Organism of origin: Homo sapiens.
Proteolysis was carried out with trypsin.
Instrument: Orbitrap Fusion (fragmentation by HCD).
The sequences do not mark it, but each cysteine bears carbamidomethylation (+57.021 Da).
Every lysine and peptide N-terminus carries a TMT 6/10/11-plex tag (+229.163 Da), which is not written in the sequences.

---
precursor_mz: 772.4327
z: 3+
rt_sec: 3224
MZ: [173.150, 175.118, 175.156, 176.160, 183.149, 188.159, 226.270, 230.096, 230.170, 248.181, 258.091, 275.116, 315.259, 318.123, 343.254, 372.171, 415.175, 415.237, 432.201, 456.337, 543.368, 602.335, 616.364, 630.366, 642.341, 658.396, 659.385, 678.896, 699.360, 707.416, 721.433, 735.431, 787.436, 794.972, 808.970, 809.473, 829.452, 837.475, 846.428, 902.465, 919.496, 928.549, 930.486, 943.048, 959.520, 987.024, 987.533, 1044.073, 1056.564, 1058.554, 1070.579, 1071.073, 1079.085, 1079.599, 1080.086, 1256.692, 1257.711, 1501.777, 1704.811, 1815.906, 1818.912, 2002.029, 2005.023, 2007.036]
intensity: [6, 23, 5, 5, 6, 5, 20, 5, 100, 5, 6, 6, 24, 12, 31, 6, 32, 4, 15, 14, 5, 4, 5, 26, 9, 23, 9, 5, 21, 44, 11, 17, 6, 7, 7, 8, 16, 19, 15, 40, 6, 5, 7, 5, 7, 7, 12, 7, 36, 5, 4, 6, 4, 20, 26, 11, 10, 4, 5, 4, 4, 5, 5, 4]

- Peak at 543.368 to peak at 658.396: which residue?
  Observed difference: 115.028. Matching residue: aspartate (D). Residue mass: 115.027.

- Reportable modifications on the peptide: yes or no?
  No modifications to list.

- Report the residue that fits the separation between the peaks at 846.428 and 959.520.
  A gap of 113.092 fits leucine or isoleucine (L/I), residue mass 113.084.

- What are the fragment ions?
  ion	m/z
y(1)	175.12
y(3)	432.20
y(5)	642.34
y(6)	699.36
y(7)	846.43
y(8)	959.52
y(9)	1056.56
y(10)^2	707.42
y(12)^2	829.45
y(14)^2	930.49
y(15)^2	987.02
b(1)	343.25
b(2)	456.34
b(3)	543.37
b(4)	658.40
b(5)	787.44
b(6)	902.47
b(7)^2	630.37
b(8)^2	678.90
b(9)^2	735.43
b(10)^2	808.97
b(11)^2	837.48
b(15)^2	1071.07
y(2)-NH3	318.12
y(3)-NH3	415.18
a(1)	315.26
internal PC-CO	230.10
internal PC	258.09
internal PLFG	415.24
internal EDK	602.34
intact tag	230.17
b(10)^2+i	809.47
y(15)^2+i	987.53

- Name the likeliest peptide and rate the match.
  ILSDEDKPLFGPLPCR, 99%